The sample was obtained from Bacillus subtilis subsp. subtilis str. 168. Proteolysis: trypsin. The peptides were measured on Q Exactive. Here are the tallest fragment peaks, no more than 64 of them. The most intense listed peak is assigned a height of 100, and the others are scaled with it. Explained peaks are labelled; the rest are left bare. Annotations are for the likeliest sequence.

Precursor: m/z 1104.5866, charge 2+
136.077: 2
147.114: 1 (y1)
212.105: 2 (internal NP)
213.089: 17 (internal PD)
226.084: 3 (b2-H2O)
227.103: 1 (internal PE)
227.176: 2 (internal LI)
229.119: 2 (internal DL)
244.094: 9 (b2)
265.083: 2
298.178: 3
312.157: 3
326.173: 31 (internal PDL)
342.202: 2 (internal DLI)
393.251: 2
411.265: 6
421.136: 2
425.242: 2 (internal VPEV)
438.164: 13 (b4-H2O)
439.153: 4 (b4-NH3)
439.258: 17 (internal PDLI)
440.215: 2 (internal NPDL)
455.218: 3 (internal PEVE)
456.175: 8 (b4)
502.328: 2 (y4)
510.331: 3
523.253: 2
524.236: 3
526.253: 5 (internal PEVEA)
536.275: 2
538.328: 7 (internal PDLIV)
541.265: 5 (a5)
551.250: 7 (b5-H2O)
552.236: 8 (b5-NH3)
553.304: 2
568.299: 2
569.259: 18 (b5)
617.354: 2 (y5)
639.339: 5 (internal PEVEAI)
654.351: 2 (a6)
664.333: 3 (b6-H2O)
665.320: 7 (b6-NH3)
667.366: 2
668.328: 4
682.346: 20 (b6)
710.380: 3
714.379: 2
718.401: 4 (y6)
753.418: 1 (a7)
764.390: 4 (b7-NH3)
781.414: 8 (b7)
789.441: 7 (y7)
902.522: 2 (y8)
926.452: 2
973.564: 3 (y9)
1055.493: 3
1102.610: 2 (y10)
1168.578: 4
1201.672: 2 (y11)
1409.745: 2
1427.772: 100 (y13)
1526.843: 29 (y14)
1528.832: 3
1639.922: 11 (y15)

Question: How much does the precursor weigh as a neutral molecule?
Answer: 2207.159 Da, i.e. (m/z − 1.00728) × 2.

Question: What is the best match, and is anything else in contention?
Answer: ENPDLIVPEVEAIATDELLK, firm

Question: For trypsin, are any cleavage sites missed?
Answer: None were missed.

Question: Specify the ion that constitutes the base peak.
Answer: The m/z 1427.772 peak is y13, meaning the last 13 residues (PEVEAIATDELLK), charge 1+.